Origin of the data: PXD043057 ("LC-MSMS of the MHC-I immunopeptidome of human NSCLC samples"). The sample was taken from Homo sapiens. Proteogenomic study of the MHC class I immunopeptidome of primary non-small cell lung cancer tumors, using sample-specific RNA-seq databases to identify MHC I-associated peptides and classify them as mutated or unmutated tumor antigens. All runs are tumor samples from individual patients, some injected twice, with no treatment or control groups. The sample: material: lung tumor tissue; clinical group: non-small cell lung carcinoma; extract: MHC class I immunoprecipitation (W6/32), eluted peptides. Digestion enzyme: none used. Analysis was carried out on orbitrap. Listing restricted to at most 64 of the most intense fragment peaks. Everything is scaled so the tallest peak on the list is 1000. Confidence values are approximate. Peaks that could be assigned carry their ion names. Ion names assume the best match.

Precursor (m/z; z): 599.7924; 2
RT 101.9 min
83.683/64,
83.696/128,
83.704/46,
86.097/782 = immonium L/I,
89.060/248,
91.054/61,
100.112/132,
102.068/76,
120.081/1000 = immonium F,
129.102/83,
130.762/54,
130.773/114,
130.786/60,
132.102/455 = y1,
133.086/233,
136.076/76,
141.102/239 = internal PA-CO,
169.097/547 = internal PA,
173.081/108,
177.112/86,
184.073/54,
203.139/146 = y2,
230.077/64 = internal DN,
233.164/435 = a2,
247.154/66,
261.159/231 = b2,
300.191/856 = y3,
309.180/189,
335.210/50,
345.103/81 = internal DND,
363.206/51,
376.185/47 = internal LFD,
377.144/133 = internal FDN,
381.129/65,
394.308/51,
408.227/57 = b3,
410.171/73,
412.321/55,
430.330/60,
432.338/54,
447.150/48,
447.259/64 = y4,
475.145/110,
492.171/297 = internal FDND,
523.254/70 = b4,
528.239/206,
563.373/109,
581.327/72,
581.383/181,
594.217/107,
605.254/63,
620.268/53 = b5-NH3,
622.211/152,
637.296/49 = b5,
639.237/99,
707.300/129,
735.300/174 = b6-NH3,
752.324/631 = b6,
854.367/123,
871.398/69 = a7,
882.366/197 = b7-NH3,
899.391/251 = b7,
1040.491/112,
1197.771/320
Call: FLFDNDFPAL
P(correct): 0.99
Modifications: none
Molecular formula: C59H79N11O16
Theoretical neutral mass: 1197.5706 Da
Mass error: -0.3 ppm
Explained intensity: 62%
Bond coverage: 8 of 9
Species: Homo sapiens
Stretches of unproven order: F1-L2